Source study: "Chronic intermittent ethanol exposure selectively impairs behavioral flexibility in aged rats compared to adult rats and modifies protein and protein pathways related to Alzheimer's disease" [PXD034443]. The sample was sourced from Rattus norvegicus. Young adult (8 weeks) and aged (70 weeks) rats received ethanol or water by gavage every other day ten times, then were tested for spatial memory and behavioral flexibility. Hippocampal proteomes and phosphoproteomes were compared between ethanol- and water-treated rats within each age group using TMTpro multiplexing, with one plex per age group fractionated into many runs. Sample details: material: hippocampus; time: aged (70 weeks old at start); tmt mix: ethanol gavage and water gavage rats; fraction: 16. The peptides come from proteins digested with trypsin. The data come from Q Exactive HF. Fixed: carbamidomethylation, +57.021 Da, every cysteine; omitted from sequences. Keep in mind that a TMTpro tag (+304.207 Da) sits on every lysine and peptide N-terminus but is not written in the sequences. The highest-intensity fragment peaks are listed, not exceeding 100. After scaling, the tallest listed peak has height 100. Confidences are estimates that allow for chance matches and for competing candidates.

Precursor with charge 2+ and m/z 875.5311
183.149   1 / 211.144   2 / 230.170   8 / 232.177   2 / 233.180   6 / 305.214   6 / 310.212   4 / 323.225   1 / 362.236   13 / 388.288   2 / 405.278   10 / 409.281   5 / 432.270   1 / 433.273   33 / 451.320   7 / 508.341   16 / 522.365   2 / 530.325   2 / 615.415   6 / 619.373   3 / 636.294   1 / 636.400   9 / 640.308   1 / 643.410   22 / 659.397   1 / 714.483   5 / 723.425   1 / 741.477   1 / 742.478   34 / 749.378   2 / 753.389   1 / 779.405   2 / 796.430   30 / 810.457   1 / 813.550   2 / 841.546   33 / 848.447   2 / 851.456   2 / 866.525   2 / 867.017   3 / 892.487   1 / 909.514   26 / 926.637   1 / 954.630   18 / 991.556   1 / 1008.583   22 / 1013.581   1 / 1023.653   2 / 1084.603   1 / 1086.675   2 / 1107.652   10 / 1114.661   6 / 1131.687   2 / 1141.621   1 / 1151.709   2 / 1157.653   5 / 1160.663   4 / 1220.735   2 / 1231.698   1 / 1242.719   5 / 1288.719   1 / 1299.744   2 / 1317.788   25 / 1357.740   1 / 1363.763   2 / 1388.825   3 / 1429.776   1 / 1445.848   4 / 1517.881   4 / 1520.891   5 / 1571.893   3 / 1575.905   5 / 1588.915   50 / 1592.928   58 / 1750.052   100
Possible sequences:
1. GAPLVVICQGK [secure]
Modified residues: only the fixed ones | Chemical formula: C66[13C]14H138N16[15N]4O20S | Calculated mass: 1749.0468 Da | Precursor error: +0.5 ppm | Explained intensity: 72% | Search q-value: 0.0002 | Observed mass: 1749.048 Da | Residues whose order the peaks leave open: none
Fragment matches:
183.15	int. PL-CO
211.14	int. PL
305.21	tag ion
310.21	int. PLV
362.24	b1
405.28	a2
409.28	int. PLVV
433.27	b2
451.32	y1
508.34	y2
522.37	int. PLVVI
530.33	b3
615.42	a4
619.37	y3-NH3
636.40	y3
643.41	b4
659.40	y9 2+
714.48	a5
742.48	b5
779.41	y4-NH3
796.43	y4
813.55	a6
841.55	b6
866.53	precursor-H2O 2+
867.02	precursor-NH3 2+
892.49	y5-NH3
909.51	y5
926.64	a7
954.63	b7
991.56	y6-NH3
1008.58	y6
1107.65	y7
1114.66	b8
1220.74	y8
1242.72	b9
1299.74	b10
1317.79	y9
1388.83	y10
1750.05	precursor